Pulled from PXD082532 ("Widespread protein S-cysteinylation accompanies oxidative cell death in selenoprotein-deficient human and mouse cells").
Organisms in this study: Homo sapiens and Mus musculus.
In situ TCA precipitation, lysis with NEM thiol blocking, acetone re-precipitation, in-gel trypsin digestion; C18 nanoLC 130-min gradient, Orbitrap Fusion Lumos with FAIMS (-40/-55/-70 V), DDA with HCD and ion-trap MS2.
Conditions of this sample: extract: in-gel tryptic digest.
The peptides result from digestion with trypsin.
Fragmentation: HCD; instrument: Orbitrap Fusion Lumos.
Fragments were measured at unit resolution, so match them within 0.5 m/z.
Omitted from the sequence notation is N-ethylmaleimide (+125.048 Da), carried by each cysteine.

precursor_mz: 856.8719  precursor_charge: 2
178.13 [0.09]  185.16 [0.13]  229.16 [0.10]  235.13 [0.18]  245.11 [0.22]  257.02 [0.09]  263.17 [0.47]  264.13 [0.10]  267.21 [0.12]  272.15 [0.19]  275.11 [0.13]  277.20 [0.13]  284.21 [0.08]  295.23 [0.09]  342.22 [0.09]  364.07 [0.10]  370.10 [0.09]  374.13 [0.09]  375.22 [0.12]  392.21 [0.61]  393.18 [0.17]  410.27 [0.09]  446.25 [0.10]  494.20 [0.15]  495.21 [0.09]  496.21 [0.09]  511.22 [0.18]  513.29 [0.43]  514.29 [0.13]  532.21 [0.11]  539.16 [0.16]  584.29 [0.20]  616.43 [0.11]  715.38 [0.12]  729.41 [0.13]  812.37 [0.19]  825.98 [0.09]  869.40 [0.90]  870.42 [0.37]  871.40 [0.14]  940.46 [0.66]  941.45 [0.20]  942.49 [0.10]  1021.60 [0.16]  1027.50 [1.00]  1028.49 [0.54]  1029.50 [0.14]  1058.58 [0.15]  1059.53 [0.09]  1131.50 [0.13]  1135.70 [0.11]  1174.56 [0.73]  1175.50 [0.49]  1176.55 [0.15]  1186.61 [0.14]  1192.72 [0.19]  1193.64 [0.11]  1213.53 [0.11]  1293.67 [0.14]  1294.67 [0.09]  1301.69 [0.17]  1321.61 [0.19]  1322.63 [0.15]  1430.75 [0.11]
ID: FDEFFSAGCAPGSPR
Match probability: 0.99
Modified residues: only the fixed ones | Formula: C77H105N19O24S | Calculated mass: 1711.7301 Da | Source protein: Serotransferrin (TF, Q29443) | Protein's organism: Bos taurus | Order not fixed by the main ion series: F1-D2, P11-S13, P14-R15
Labelled peaks:
* 235.13 = a(2)
* 245.11 = b(2)-H2O
* 263.17 = b(2)
* 272.15 = y(2)
* 342.22 = y(3)-NH3
* 364.07 = a(3)
* 374.13 = b(3)-H2O
* 392.21 = b(3)
* 393.18 = b(3) iso1
* 511.22 = a(4)
* 513.29 = y(5)
* 539.16 = b(4)
* 584.29 = y(6)
* 812.37 = y(7)
* 869.40 = y(8)
* 870.42 = y(8) iso1
* 940.46 = y(9)
* 941.45 = y(9) iso1
* 1027.50 = y(10)
* 1028.49 = y(10) iso1
* 1174.56 = y(11)
* 1175.50 = y(11) iso1
* 1321.61 = y(12)
* 1322.63 = y(12) iso1